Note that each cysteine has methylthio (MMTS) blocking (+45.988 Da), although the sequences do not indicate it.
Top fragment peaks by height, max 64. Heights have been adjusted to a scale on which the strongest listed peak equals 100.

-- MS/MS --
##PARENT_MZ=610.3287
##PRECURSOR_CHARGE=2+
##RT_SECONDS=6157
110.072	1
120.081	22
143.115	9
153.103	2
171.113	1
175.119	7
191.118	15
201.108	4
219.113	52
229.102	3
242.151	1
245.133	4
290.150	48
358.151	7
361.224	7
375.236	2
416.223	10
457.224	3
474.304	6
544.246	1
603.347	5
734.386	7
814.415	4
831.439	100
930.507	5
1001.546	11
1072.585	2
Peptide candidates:
1) FAAVPMEVSLR - 0.99
Modifications: none; Formula: C55H90N14O15S; Monoisotopic mass: 1218.6431 Da; Mass error: -0.2 ppm; Stretches of unproven order: S9-L10
Ion assignments: {"y1": 175.119, "y3": 375.236, "y4": 474.304, "y5": 603.347, "y6": 734.386, "y7": 831.439, "y7++": 416.223, "y8": 930.507, "y9": 1001.546, "y10": 1072.585, "b2": 219.113, "b3": 290.150, "y7-NH3": 814.415, "a2": 191.118, "AV internal": 171.113, "PM-CO internal": 201.108, "PM internal": 229.102, "AAV internal": 242.151, "PMEVS internal": 544.246, "imm(F)": 120.081}

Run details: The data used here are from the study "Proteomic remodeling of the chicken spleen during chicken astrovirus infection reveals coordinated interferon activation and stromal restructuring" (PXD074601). The sample comes from Gallus gallus. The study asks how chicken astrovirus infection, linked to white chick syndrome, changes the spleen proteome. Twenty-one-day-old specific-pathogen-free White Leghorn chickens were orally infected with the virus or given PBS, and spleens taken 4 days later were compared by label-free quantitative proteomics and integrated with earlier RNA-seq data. Sample details: strain: specific-pathogen-free White Leghorn; material: spleen; time: 4 days post-infection. Proteins were digested with trypsin. For these measurements the instrument was Q Exactive.